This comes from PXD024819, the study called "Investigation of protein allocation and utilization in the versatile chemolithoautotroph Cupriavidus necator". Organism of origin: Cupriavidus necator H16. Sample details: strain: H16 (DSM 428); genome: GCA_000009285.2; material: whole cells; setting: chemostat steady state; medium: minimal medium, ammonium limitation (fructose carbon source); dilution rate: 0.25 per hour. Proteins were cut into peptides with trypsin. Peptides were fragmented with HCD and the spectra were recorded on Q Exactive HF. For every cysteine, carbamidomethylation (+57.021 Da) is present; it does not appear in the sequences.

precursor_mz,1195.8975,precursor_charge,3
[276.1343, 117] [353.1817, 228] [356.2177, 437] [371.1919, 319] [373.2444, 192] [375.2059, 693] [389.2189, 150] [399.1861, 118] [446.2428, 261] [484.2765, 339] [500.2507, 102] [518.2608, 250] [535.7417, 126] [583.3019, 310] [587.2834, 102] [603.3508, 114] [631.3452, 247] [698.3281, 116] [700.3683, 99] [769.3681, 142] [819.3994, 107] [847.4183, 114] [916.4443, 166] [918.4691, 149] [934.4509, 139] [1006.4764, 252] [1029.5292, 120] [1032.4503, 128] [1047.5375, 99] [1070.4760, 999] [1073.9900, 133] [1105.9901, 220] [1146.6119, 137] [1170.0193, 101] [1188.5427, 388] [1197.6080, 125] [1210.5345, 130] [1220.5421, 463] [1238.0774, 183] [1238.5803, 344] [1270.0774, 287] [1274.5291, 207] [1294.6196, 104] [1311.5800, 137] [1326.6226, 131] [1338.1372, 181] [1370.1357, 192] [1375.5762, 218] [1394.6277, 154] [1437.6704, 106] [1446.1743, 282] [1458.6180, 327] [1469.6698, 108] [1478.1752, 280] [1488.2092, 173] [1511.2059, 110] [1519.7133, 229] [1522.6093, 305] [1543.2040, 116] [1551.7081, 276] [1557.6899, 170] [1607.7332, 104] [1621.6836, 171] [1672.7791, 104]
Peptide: IELQFSESLVTQFSGANLVMTGM[Dioxidation]PGM[Oxidation]ADHAPMK
How sure: fair, 70%
Alternative assignments: IELQFSESLVTQFSGANLVM[Oxidation]TGM[Dioxidation]PGMADHAPMK [speculative, 10%]; IELQFSESLVTQFSGANLVM[Oxidation]TGMPGM[Dioxidation]ADHAPMK [speculative, 5%]; other [speculative, 15%]
Precursor neutral mass: 3584.671 Da
Assignments, assuming the first: 375.2059 (y3); 446.2428 (y4); 583.3019 (y5); 698.3281 (y6); 769.3681 (y7); 1070.4760 (y10); 535.7417 (y10²⁺); 1522.6093 (y14); 1621.6836 (y15); 1032.4503 (y20²⁺); 1105.9901 (y21²⁺); 1170.0193 (y22²⁺); 1220.5421 (y23²⁺); 1270.0774 (y24²⁺); 1326.6226 (y25²⁺); 1370.1357 (y26²⁺); 1478.1752 (y28²⁺); 1551.7081 (y29²⁺); 356.2177 (b3); 484.2765 (b4); 631.3452 (b5); 847.4183 (b7); 934.4509 (b8); 1047.5375 (b9); 1146.6119 (b10); 1006.4764 (y10-CH4SO); 1458.6180 (y14-CH4SO); 1557.6899 (y15-CH4SO); 1073.9900 (y21-CH4SO²⁺); 1188.5427 (y23-CH4SO²⁺); 1238.0774 (y24-CH4SO²⁺); 1294.6196 (y25-CH4SO²⁺); 1338.1372 (y26-CH4SO²⁺); 1446.1743 (y28-CH4SO²⁺); 1469.6698 (y28-NH3²⁺); 1519.7133 (y29-CH4SO²⁺); 1543.2040 (y29-NH3²⁺); 700.3683 (b6-H2O); 916.4443 (b8-H2O); 1029.5292 (b9-H2O); 603.3508 (a5); 276.1343 (QF internal); 353.1817 (ELQ-H2O internal); 371.1919 (ELQ internal); 389.2189 (LQF internal); 518.2608 (ELQF internal); 1238.5803 (y24-CH4SO²⁺ 13C)